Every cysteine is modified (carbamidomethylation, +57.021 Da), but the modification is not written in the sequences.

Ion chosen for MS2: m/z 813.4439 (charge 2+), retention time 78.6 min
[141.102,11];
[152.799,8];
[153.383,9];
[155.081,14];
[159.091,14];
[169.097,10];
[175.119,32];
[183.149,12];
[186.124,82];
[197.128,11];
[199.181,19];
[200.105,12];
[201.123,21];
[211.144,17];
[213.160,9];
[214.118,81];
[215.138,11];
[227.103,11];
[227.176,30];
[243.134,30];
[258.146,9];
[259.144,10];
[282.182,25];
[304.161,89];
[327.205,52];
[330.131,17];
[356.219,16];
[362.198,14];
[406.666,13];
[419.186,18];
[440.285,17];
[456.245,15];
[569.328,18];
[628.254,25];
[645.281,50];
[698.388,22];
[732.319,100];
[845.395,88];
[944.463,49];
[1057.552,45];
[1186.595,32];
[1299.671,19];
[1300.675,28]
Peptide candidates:
#1 NVILELVLSPEDER (0.99)
PTMs: none
Chemical formula: C71H120N18O25
Calculated mass: 1624.8672 Da
Mass error: +3.7 ppm
Bond coverage: 11 of 13
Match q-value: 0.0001
Protein: Importin subunit beta-5 (MMYC01_201569, A0A175WBV6)
Position in protein: 91-104
Species: Madurella mycetomatis
Assignments: y1 = 175.119 | a2 = 186.124 | internal IL-CO = 199.181 | internal LS = 201.123 | internal VI = 213.160 | b2 = 214.118 | internal LE-CO = 215.138 | internal PE = 227.103 | internal IL = 227.176 | internal LE = 243.134 | y2 = 304.161 | b3 = 327.205 | internal ILE = 356.219 | y3 = 419.186 | b4 = 440.285 | b5 = 569.328 | y5-NH3 = 628.254 | y5 = 645.281 | y6 = 732.319 | y7 = 845.395 | y8 = 944.463 | y9 = 1057.552 | y10 = 1186.595 | y11 = 1299.671 | y11 13C = 1300.675

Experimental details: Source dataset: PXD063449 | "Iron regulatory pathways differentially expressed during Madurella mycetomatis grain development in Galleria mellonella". Derived from Madurella mycetomatis. enzyme=trypsin. Fragment spectra were generated by HCD and measured on Q Exactive.